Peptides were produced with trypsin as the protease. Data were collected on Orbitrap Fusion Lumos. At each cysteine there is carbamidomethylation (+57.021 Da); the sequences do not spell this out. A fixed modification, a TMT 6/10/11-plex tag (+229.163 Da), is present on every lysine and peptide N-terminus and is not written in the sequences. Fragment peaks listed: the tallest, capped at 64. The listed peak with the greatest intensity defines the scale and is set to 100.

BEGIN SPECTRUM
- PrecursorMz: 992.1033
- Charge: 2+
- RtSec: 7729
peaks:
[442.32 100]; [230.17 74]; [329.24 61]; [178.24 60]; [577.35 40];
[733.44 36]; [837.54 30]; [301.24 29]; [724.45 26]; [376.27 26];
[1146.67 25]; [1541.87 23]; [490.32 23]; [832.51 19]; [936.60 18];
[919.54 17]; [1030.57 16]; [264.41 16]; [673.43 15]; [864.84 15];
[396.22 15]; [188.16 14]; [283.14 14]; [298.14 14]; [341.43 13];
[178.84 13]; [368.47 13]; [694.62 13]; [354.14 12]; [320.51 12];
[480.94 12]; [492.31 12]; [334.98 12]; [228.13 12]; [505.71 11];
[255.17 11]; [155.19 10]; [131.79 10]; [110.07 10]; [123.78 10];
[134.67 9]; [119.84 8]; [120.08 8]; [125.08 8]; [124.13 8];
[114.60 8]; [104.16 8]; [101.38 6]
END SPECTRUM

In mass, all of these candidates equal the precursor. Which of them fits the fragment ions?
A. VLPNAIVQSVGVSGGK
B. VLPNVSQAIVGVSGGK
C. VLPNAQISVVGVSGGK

A: VLPNAIVQSVGVSGGK.

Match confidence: 99%
Fragment matches:
b2: 442.32
cleaved tag: 230.17
b1: 329.24
y4: 577.35
y6: 733.44
b6: 837.54
a1: 301.24
b5: 724.45
y1: 376.27
y10: 1146.67
y14: 1541.87
y3: 490.32
y7: 832.51
b7: 936.60
y8: 919.54
y9-NH3: 1030.57
internal LPNA: 396.22
internal PNA: 283.14
internal VQ: 228.13